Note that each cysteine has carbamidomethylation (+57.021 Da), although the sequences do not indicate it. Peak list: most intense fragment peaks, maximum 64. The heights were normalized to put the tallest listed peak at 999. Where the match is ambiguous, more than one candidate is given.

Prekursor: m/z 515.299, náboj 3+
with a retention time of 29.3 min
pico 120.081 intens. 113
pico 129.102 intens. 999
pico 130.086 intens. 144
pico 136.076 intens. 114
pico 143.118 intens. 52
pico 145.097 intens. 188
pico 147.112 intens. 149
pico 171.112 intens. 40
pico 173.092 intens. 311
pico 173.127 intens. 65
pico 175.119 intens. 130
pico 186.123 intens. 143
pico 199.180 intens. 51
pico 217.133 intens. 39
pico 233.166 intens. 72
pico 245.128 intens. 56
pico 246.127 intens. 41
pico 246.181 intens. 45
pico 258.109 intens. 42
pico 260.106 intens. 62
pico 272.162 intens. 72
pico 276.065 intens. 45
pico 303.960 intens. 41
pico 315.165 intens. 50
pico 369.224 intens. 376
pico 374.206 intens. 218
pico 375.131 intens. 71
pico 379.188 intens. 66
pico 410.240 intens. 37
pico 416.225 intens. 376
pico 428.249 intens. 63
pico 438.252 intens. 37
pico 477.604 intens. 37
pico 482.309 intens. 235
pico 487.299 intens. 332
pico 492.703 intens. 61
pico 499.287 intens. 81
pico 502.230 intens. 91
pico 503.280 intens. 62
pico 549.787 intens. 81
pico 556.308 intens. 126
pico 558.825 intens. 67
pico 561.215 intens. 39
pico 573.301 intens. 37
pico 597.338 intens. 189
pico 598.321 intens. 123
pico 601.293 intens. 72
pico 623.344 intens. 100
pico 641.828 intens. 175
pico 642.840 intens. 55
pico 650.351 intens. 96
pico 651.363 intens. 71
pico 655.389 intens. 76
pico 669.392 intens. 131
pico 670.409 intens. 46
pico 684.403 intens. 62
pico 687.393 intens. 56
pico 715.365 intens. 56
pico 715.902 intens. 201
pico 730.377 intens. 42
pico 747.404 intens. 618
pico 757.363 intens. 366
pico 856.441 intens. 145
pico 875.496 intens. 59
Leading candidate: LGKEAGLKPFEQVK [0.99]
PTMs: none
Monoisotopic mass: 1542.8770 Da
Bond coverage: 12 of 13
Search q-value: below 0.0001
Protein's organism: Mus musculus
Observed mass: 1542.875 Da
What each peak is: 120.081: F immonium | 129.102: y1-H2O | 130.086: y1-NH3 | 143.118: a2 | 147.112: y1 | 171.112: b2 | 246.181: y2 | 258.109: int(EAG) | 315.165: int(GKE) | 374.206: y6(2+) | 410.240: b4-H2O | 428.249: b4 | 438.252: y7(2+) | 477.604: y13(3+) | 499.287: b5 | 502.230: int(PFEQ) | 503.280: y4 | 556.308: b6 | 558.825: y10(2+) | 601.293: int(PFEQV) | 623.344: y11(2+) | 650.351: y5 | 669.392: b7 | 687.393: y12(2+) | 715.902: y13(2+) | 730.377: y6-NH3 | 747.404: y6 | 875.496: y7

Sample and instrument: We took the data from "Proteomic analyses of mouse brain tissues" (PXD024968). The sample was taken from Mus musculus. Protein cleavage by trypsin. Mass spectrometer: Q Exactive HF. Fragmentation method: HCD.